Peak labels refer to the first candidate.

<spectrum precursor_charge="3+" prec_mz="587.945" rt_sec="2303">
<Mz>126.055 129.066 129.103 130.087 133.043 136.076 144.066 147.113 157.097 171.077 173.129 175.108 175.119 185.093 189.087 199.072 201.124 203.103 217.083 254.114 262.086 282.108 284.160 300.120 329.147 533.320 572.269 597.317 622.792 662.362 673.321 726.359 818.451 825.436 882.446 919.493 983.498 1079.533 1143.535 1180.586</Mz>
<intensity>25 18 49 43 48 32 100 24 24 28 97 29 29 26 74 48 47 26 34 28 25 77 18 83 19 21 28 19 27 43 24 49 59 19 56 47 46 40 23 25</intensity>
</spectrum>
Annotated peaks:
y1-H2O: 129.103
y1-NH3: 130.087
imm C(cam): 133.043
y1: 147.113
a2: 189.087
b2-H2O: 199.072
b2: 217.083
b3-H2O: 300.120
y4-CH4SO: 533.320
y9++: 572.269
y4: 597.317
y10++: 622.792
y5-CH4SO: 662.362
y11++: 673.321
y5: 726.359
y7-CH4SO: 818.451
y6: 825.436
y7: 882.446
y8: 983.498
y9-CH4SO: 1079.533
y9: 1143.535
y10-CH4SO: 1180.586
First choice: DTTVTTC[Carbamidomethyl]TGVEM[Oxidation]FRK [99%]
Modifications: carbamidomethylation on C7 and oxidation on M12
Formula: C72H120N20O27S2
Theoretical neutral mass: 1760.8073 Da
Backbone bonds with an ion: 10 of 14

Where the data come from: Digestion: trypsin. The fragmentation method was HCD, and the measurements were made on Q Exactive.